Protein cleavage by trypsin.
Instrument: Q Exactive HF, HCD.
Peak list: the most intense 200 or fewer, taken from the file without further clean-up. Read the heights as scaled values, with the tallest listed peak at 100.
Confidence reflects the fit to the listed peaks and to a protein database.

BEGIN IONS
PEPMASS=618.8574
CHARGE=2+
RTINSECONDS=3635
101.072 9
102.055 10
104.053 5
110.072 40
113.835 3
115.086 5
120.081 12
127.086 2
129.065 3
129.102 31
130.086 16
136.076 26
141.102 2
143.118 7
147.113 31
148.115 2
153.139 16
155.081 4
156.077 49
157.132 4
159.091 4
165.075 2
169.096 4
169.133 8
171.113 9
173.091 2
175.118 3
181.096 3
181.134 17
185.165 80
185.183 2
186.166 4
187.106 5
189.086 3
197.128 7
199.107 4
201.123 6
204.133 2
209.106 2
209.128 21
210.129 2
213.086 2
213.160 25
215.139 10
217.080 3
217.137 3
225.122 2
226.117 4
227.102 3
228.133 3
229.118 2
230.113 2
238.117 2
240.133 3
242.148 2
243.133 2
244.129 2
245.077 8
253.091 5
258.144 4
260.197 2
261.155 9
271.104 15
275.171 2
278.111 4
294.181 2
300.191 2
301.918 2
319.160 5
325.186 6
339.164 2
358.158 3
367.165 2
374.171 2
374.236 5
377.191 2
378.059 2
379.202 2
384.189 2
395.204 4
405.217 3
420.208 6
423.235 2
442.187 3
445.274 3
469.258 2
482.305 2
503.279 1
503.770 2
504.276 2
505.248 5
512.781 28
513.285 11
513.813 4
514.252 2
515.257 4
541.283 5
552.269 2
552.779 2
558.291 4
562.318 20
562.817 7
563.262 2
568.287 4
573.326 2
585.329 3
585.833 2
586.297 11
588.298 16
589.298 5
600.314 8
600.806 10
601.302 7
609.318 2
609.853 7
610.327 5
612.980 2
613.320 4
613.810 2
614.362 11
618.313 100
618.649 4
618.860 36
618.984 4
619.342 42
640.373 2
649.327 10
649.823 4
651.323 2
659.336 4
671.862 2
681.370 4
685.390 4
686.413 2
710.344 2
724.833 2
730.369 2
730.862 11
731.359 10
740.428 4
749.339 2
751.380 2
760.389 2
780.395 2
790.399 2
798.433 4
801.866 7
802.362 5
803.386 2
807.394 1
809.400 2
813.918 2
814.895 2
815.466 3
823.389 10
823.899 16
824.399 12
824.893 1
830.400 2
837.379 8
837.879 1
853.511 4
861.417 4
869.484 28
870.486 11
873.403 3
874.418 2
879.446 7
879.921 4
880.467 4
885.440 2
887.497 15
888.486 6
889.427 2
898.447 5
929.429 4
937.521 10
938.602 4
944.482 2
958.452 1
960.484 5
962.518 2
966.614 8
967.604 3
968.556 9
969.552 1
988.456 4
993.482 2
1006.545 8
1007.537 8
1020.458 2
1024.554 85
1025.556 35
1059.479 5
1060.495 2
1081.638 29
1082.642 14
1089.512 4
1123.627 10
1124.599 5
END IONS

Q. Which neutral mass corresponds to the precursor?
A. With 1.00728 as the proton mass, (m/z − 1.00728) × 2 = 1235.700 Da.

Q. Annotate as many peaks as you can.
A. {"1024.554": "y9", "185.165": "a2", "156.077": "y1", "110.072": "H immonium", "618.860": "precursor^2+", "1025.556": "y9 isotope", "1081.638": "b10", "512.781": "y9^2+", "213.160": "b2", "562.318": "y10^2+", "271.104": "y2", "1082.642": "b10 isotope", "513.285": "y9^2+ isotope", "1123.627": "y10", "937.521": "y8", "1007.537": "y9-NH3", "966.614": "b9", "1006.545": "y9-H2O", "562.817": "y10^2+ isotope", "609.853": "precursor-H2O^2+", "201.123": "internal LD-CO", "253.091": "y2-H2O", "187.106": "internal VS", "226.117": "internal VSG-H2O", "186.166": "a2 isotope", "169.096": "internal VS-H2O", "228.133": "internal NL", "384.189": "y3", "503.770": "y9-H2O^2+", "244.129": "internal VSG", "504.276": "y9-H2O^2+ isotope", "229.118": "internal LD", "300.191": "b3"}

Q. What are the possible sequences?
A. IVSGNLRILDH
ID confidence: secure
Probable co-eluting peptide: HATIYPTEEELQAVQK (3+), giving y1 147.113, y2 275.171, b4 423.235, y4 445.274, b5 586.297, y7 815.466